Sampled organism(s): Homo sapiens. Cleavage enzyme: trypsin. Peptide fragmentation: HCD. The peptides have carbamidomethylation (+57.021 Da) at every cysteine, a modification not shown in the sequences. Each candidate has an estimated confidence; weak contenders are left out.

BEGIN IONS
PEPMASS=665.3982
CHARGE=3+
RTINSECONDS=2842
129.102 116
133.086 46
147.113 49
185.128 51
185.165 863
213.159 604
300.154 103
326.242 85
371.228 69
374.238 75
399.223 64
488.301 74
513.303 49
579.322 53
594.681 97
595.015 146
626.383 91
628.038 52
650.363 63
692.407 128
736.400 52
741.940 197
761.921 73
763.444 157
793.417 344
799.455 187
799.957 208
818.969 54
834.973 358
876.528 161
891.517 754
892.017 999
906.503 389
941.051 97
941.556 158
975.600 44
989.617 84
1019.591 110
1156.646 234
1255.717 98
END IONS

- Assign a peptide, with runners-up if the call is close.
  IVLADVKVHILGSFQNIK 99%

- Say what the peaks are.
  y(1)-H2O 129.102; y(1) 147.113; int LA 185.128; a(2) 185.165; b(2) 213.159; int LAD 300.154; b(3) 326.242; int ILGS 371.228; y(3) 374.238; int VLAD 399.223; b(9)(2+) 488.301; y(16)(3+) 594.681; y(16)(3+)+i 595.015; y(12)(2+) 692.407; y(6) 736.400; y(13)(2+) 741.940; y(7) 793.417; y(14)(2+) 799.455; y(14)(2+)+i 799.957; y(15)(2+) 834.973; y(16)(2+) 891.517; y(16)(2+)+i 892.017; y(8) 906.503; y(17)(2+) 941.051; y(17)(2+)+i 941.556; b(9) 975.600; y(9) 1019.591; y(10) 1156.646; y(11) 1255.717